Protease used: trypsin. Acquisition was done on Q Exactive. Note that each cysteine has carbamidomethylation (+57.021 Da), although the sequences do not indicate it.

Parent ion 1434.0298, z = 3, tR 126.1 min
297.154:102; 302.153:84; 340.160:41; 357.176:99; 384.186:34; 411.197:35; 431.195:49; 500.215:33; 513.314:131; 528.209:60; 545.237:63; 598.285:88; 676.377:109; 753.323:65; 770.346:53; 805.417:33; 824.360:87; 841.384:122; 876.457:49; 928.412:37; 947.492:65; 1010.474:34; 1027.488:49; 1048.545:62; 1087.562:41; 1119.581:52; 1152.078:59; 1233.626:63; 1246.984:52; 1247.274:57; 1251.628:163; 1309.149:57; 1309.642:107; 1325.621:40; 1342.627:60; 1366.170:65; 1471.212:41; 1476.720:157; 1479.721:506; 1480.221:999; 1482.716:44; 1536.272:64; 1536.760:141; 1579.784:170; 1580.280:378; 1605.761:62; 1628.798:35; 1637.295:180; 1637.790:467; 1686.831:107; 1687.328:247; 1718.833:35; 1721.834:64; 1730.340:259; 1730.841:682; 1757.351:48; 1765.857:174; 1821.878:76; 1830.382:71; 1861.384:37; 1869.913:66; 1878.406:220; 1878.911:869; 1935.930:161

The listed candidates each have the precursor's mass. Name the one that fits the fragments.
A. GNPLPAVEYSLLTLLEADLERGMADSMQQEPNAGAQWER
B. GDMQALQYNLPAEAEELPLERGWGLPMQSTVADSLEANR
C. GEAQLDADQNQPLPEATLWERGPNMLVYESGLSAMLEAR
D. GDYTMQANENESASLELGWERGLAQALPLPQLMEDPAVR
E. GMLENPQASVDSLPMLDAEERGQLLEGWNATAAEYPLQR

E
The matched b and y ions number 0 for A, 0 for B, 3 for C, 0 for D and 29 for E.

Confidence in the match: 0.99
Matched peaks: 1480.22 y26++ M+1 | 1878.91 y34++ M+1 | 1730.84 y31++ M+1 | 1479.72 y26++ | 1637.79 y29++ M+1 | 1580.28 y28++ M+1 | 1730.34 y31++ | 1687.33 y30++ M+1 | 1878.41 y34++ | 1637.30 y29++ | 1765.86 y32++ | 1579.78 y28++ | 1251.63 y22++ | 1476.72 y13 | 513.31 y4 | 841.38 b8 | 676.38 y5 | 1686.83 y30++ | 1309.64 y23++ M+1 | 297.15 int PQA | 357.18 int LEN | 598.29 int PQASVD | 824.36 b8-NH3 | 302.15 b3 | 1869.91 y34-NH3++ | 947.49 y8 | 753.32 b7-NH3 | 1536.27 y27++ | 1721.83 y31-NH3++ | 1233.63 y11 | 545.24 b5 | 1048.55 y9 | 1605.76 y14 | 528.21 b5-NH3 | 1342.63 b13 | 1309.15 y23++ | 770.35 b7 | 1119.58 y10 | 431.20 b4 | 1027.49 b10 | 876.46 y7 | 1757.35 y32-NH3++ | 340.16 int NPQ | 1471.21 y26-NH3++ | 928.41 b9 | 411.20 int NPQA | 1628.80 y29-NH3++ | 1718.83 y15 | 384.19 int PQAS | 805.42 y6